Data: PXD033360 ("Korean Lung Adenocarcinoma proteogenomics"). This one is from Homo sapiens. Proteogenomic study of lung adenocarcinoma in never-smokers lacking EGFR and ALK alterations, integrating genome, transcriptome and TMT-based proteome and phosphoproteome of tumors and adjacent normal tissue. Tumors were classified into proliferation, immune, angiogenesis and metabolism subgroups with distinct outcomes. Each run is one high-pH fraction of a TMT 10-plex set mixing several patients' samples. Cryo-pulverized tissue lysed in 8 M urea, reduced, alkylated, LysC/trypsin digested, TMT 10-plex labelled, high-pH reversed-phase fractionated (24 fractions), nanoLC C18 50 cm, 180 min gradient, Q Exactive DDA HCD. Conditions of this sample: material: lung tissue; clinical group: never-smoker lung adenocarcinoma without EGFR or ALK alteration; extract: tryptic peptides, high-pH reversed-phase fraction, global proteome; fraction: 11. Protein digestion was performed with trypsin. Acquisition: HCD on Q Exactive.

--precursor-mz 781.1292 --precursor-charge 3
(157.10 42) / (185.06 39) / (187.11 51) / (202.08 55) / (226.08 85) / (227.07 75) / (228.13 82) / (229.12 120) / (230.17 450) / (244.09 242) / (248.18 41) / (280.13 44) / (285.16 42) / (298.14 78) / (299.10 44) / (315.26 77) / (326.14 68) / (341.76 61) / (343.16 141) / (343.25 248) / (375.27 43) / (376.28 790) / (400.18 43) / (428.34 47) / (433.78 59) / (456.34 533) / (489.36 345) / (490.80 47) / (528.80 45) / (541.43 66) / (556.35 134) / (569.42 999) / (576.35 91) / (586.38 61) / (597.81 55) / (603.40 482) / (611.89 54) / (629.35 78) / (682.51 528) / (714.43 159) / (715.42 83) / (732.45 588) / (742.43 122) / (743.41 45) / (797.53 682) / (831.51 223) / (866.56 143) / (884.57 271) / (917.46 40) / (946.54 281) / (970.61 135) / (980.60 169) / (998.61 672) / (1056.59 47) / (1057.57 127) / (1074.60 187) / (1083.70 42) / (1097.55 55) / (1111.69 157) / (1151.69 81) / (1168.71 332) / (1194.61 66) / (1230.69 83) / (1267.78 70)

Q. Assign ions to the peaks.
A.
int(GV)	157.10
int(SN)	202.08
int(NL)	228.13
int(ID)	229.12
intact tag	230.17
int(QD)	244.09
int(NLG)	285.16
a1	315.26
int(VQD)	343.16
b1	343.25
y1	376.28
int(GVQD)	400.18
a2	428.34
b2	456.34
y2	489.36
y7-H2O^2	528.80
a3	541.43
b3	569.42
y3-NH3	586.38
y3	603.40
b4	682.51
y4-H2O	714.43
y4-NH3	715.42
y4	732.45
b5	797.53
y5	831.51
b6-H2O	866.56
b6	884.57
y6	946.54
a7	970.61
b7-H2O	980.60
b7	998.61
y7-H2O	1056.59
y7-NH3	1057.57
y7	1074.60
a8	1083.70
b8	1111.69
b9-NH3	1151.69
b9	1168.71
y9	1230.69
b10	1267.78

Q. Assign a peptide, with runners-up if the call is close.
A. (+229.16)-LLIIDSNLGVQDVENLK(+229.16)
Confidence: high

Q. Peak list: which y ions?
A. y1, y2, y3, y4, y5, y6, y7 and y9.